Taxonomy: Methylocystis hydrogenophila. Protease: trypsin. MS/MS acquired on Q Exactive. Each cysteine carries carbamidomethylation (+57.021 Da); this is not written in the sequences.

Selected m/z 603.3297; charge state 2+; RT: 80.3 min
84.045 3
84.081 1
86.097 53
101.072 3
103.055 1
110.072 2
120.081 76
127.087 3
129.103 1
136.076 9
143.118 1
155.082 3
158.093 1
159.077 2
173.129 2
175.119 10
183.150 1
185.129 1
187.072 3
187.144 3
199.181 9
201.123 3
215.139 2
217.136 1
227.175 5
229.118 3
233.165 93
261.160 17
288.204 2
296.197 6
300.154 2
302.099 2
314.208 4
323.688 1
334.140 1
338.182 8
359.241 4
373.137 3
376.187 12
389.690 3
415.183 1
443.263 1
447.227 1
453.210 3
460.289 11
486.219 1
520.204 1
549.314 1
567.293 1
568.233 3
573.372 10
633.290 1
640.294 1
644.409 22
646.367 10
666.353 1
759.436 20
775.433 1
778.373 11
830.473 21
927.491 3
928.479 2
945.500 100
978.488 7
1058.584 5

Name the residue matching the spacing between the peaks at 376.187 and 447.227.
Peak-to-peak difference 71.040; matches alanine (A), residue mass 71.037.

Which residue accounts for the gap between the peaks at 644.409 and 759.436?
The observed gap, 115.027, agrees with the residue mass of aspartate (D), 115.027.

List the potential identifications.
FVEADALTALR (99%)

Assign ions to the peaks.
- y1, 175.12
- y2, 288.20
- y3, 359.24
- y4, 460.29
- y5, 573.37
- y6, 644.41
- y7, 759.44
- y8, 830.47
- y10, 1058.58
- b3, 376.19
- b4, 447.23
- b6, 633.29
- y1-17, 158.09
- y4-17, 443.26
- int. AD-28, 159.08
- int. AL, 185.13
- int. AD, 187.07
- int. LT-28, 187.14
- int. VE-28, 201.12
- int. LT, 215.14
- int. VE, 229.12
- int. VEA, 300.15
- int. VEAD, 415.18
- immonium E-18, 84.05
- immonium L/I, 86.10
- immonium F, 120.08